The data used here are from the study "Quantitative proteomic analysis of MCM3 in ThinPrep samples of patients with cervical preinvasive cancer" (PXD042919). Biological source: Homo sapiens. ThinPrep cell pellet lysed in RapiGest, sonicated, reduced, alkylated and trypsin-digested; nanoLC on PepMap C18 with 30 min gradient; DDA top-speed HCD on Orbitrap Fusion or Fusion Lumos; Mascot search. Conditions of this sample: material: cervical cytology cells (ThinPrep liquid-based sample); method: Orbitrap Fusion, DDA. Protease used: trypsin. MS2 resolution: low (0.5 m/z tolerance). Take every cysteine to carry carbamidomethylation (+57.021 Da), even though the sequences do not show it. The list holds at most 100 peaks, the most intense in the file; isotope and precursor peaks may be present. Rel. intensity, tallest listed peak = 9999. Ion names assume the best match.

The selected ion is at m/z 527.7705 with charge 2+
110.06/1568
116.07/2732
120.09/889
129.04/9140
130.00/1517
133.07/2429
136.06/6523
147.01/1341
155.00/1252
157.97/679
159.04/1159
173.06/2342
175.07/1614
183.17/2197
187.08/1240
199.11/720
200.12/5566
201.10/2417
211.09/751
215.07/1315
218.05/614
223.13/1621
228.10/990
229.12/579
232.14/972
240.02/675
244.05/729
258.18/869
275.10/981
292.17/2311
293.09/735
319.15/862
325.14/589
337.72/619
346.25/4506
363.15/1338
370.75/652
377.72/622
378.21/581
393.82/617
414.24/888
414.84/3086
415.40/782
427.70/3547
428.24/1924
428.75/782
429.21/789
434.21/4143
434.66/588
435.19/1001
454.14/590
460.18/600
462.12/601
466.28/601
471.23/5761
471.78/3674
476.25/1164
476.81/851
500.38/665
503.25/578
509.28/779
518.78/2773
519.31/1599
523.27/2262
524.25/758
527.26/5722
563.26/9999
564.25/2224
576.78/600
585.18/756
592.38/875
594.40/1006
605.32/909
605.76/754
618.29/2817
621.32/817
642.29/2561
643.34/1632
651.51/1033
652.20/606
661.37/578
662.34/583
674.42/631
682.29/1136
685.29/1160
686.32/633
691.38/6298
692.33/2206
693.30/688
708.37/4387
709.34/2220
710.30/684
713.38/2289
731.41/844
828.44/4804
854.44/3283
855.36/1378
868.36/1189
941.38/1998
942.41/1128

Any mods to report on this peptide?
No modifications to list.

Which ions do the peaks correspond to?
175.07 (y1 +R), 232.14 (y2 +G), 363.15 (y3 +M), 434.21 (y4 +A), 563.26 (y5 +E), 691.38 (y6 +K), 854.44 (y7 +Y), 427.70 (y7^2), 941.38 (y8 +S), 471.23 (y8^2), 201.10 (b2 +LS), 621.32 (b5 +YKE), 215.07 (y2-NH3), 183.17 (b2-H2O), 173.06 (a2), 346.25 (y6^2 or b3-H2O), 518.78 (precursor-H2O^2), 136.06 (immonium Y), 564.25 (y5+i), 855.36 (y7+i), 942.41 (y8+i)

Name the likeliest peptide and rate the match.
LSYKEAMGR 0.99

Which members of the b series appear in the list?
b2 and b5.

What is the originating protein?
Envoplakin (EVPL, Q92817), residues 1991 to 1999.

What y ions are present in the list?
y1, y2, y3, y4, y5, y6, y7 and y8.